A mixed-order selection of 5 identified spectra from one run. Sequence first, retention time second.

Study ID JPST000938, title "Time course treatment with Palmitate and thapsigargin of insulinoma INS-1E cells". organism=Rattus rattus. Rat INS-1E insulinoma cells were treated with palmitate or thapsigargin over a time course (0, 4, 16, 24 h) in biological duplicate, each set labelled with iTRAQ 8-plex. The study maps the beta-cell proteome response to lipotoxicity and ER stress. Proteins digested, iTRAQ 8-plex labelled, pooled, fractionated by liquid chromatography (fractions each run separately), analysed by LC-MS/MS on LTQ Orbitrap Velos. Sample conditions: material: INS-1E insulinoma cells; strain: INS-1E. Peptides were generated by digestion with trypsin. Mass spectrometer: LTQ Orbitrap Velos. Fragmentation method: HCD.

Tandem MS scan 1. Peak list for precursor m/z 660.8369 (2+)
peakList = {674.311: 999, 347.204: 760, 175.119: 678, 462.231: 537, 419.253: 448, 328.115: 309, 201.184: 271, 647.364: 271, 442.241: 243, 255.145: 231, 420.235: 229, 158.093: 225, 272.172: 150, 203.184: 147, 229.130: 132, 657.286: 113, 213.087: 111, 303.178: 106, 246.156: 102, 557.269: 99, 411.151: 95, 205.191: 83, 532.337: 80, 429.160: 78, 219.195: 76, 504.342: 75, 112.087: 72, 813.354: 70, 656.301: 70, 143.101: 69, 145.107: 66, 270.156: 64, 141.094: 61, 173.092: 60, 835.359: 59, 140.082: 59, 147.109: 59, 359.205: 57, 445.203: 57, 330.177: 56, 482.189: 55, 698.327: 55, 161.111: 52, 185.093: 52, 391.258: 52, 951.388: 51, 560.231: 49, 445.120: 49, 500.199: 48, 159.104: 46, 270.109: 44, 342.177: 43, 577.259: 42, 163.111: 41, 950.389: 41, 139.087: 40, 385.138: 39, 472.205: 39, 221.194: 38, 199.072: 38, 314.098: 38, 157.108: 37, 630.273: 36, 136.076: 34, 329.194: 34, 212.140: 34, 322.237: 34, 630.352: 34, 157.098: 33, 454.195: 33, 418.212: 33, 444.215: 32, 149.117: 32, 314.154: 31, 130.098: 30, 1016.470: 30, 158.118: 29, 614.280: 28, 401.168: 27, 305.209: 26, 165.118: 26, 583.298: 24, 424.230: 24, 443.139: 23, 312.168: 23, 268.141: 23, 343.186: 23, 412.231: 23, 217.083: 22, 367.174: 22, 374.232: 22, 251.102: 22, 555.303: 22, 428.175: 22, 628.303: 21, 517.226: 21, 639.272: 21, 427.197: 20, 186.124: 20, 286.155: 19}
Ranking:
  [+304.2054]-NLDPDDTAR [firm, 99%]
Fragment ions: {"175.12": "y1", "246.16": "y2", "347.20": "y3", "462.23": "y4", "577.26": "y5", "674.31": "y6", "419.25": "b1", "532.34": "b2", "647.36": "b3", "157.11": "y1-H2O", "158.09": "y1-NH3", "229.13": "y2-NH3", "329.19": "y3-H2O", "330.18": "y3-NH3", "444.22": "y4-H2O", "445.20": "y4-NH3", "560.23": "y5-NH3", "656.30": "y6-H2O", "657.29": "y6-NH3", "391.26": "a1", "504.34": "a2", "173.09": "int. TA", "185.09": "int. DP-CO", "199.07": "int. DT-H2O", "213.09": "int. DP", "217.08": "int. DT", "328.12": "int. DPD", "429.16": "int. PDDT", "443.14": "int. DPDD", "500.20": "int. PDDTA", "112.09": "R-NH3 immonium", "305.21": "tag ion"}
Recorded at 13.8 min

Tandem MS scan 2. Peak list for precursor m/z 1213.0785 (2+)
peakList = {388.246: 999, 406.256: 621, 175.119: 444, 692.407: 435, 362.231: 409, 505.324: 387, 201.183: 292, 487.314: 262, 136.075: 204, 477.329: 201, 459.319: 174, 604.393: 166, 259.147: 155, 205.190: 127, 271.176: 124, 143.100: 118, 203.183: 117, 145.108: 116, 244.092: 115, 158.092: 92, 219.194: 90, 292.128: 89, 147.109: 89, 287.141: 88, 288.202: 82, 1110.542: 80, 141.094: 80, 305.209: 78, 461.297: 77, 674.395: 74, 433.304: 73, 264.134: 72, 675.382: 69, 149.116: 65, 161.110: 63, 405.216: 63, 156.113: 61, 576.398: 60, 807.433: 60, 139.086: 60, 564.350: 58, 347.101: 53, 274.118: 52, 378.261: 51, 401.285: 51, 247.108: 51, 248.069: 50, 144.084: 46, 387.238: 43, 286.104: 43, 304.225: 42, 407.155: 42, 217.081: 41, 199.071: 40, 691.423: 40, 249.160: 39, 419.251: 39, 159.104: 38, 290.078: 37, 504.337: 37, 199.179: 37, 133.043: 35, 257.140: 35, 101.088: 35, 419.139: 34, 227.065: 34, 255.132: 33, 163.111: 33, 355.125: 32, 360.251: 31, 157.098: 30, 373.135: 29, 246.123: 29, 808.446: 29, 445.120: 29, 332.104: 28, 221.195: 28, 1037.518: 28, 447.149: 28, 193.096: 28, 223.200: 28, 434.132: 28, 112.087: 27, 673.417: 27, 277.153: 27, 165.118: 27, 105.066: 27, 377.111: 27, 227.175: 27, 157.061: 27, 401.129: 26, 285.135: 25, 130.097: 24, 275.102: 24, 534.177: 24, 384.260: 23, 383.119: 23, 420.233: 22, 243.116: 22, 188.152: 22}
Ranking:
  [+304.2054]-TVVSC[+57.0215]EGYDSSEDQYILR [firm, 99%]
Fragment ions: {"175.12": "y1", "288.20": "y2", "401.29": "y3", "564.35": "y4", "692.41": "y5", "807.43": "y6", "1110.54": "y9", "406.26": "b1", "505.32": "b2", "604.39": "b3", "691.42": "b4", "1037.52": "b7", "158.09": "y1-NH3", "271.18": "y2-NH3", "384.26": "y3-NH3", "675.38": "y5-NH3", "487.31": "b2-H2O", "673.42": "b4-H2O", "378.26": "a1", "477.33": "a2", "576.40": "a3", "332.10": "int. SED", "347.10": "int. C[+57.0215]EG", "355.13": "int. EDQ-H2O", "373.14": "int. EDQ", "377.11": "int. SC[+57.0215]E", "405.22": "int. QYI", "407.16": "int. DQY", "419.14": "int. DSSE", "434.13": "int. SC[+57.0215]EG", "112.09": "R-NH3 immonium", "133.04": "C(cam) immonium", "136.08": "Y immonium", "305.21": "tag ion", "808.45": "y6 isotope"}
Recorded at 40.4 min

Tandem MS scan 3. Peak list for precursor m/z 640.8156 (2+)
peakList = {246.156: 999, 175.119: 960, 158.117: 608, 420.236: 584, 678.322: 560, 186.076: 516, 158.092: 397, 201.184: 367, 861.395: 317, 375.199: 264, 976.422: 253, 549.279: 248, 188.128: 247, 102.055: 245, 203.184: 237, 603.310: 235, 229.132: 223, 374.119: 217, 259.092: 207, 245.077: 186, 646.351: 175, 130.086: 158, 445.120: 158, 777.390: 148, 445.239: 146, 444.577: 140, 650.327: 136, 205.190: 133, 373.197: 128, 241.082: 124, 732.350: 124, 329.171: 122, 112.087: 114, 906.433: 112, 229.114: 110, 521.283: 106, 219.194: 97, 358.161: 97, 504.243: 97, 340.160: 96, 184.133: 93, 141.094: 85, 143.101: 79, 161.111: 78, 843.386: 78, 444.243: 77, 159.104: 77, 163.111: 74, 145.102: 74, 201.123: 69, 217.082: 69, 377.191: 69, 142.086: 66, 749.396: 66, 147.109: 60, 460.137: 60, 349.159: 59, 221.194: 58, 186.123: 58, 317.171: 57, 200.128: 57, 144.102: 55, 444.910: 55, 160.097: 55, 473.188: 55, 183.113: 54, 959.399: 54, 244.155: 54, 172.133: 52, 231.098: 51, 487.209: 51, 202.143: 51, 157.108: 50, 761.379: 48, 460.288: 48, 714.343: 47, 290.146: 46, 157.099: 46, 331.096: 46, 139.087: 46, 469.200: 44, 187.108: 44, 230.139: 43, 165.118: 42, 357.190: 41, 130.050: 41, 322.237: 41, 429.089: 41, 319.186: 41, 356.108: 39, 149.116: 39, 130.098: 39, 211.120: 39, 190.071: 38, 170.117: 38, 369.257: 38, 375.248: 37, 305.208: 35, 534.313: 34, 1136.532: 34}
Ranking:
  [+304.2054]-DEEVEEAR [firm, 99%]
Fragment ions: {"175.12": "y1", "246.16": "y2", "375.20": "y3", "504.24": "y4", "603.31": "y5", "732.35": "y6", "861.40": "y7", "420.24": "b1", "549.28": "b2", "678.32": "b3", "777.39": "b4", "906.43": "b5", "157.11": "y1-H2O", "158.09": "y1-NH3", "229.13": "y2-NH3", "357.19": "y3-H2O", "487.21": "y4-NH3", "714.34": "y6-H2O", "843.39": "y7-H2O", "521.28": "a2", "650.33": "a3", "749.40": "a4", "201.12": "int. EV-CO", "229.11": "int. EV", "231.10": "int. EE-CO", "241.08": "int. EE-H2O", "259.09": "int. EE", "358.16": "int. EEV", "102.06": "E immonium", "112.09": "R-NH3 immonium", "305.21": "tag ion", "230.14": "y2-NH3 isotope"}
Recorded at 11.8 min

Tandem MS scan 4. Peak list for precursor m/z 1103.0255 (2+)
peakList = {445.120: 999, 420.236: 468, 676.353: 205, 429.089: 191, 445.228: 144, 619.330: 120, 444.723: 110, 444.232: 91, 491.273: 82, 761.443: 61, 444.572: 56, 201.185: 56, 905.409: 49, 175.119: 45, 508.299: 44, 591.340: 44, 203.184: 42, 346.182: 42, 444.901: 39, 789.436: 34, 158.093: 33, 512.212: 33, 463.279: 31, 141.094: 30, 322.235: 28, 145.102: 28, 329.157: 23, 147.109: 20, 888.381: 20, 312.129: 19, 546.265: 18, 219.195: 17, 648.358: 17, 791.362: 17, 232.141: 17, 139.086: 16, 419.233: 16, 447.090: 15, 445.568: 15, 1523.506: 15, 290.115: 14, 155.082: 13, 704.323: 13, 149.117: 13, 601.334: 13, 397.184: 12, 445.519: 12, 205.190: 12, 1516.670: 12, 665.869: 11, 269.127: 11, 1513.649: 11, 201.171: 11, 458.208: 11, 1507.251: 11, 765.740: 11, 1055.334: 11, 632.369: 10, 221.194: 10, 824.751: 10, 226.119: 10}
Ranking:
  [+304.2054]-DAQGLPGAGGGDNSGTAENGR [firm, 99%]
Fragment ions: {"175.12": "y1", "232.14": "y2", "346.18": "y3", "546.27": "y5", "704.32": "y7", "791.36": "y8", "905.41": "y9", "420.24": "b1", "491.27": "b2", "619.33": "b3", "676.35": "b4", "789.44": "b5", "158.09": "y1-NH3", "329.16": "y3-NH3", "458.21": "y4-NH3", "888.38": "y9-NH3", "601.33": "b3-H2O", "463.28": "a2", "591.34": "a3", "648.36": "a4", "761.44": "a5", "226.12": "int. PGA", "397.18": "int. PGAGGG"}
Recorded at 15.4 min

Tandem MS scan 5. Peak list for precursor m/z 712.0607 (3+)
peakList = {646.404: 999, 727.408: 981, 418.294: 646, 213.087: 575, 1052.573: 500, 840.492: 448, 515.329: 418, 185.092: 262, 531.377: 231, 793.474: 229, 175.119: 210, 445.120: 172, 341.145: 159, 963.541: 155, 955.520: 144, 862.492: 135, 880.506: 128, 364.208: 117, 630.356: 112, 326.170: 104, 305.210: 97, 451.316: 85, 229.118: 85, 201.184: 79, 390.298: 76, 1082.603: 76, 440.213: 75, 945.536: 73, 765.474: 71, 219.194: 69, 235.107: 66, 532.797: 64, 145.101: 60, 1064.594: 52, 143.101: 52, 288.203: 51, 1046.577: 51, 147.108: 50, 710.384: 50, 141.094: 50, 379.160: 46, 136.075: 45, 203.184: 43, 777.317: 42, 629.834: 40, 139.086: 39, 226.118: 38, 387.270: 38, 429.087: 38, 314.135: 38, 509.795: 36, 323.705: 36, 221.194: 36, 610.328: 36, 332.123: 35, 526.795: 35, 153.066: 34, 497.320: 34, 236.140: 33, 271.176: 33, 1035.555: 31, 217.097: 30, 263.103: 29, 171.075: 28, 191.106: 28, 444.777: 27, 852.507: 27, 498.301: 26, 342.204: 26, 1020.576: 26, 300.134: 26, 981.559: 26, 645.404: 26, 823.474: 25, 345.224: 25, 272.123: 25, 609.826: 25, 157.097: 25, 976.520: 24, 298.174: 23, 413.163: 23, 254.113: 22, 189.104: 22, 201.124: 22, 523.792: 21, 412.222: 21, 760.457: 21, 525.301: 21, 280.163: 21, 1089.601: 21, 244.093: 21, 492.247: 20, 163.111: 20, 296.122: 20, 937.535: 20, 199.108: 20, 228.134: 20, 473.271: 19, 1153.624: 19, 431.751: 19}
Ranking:
  [+304.2054]-ILDFSTTPDLPDQVLR [firm, 99%]
Fragment ions: {"175.12": "y1", "288.20": "y2", "387.27": "y3", "515.33": "y4", "630.36": "y5", "727.41": "y6", "364.21": "y6++", "840.49": "y7", "955.52": "y8", "1052.57": "y9", "1153.62": "y10", "418.29": "b1", "531.38": "b2", "646.40": "b3", "793.47": "b4", "880.51": "b5", "981.56": "b6", "1082.60": "b7", "271.18": "y2-NH3", "497.32": "y4-H2O", "498.30": "y4-NH3", "710.38": "y6-NH3", "823.47": "y7-NH3", "1035.56": "y9-NH3", "862.49": "b5-H2O", "963.54": "b6-H2O", "1064.59": "b7-H2O", "390.30": "a1", "765.47": "a4", "852.51": "a5", "185.09": "int. PD-CO", "199.11": "int. TP", "201.12": "int. LD-CO", "213.09": "int. PD", "217.10": "int. FS-H2O", "228.13": "int. QV", "229.12": "int. LD", "235.11": "int. FS", "244.09": "int. DQ", "263.10": "int. DF", "296.12": "int. TPD-H2O", "314.14": "int. TPD", "326.17": "int. PDL", "341.15": "int. PDQ", "440.21": "int. PDQV", "305.21": "tag ion"}
Recorded at 50.7 min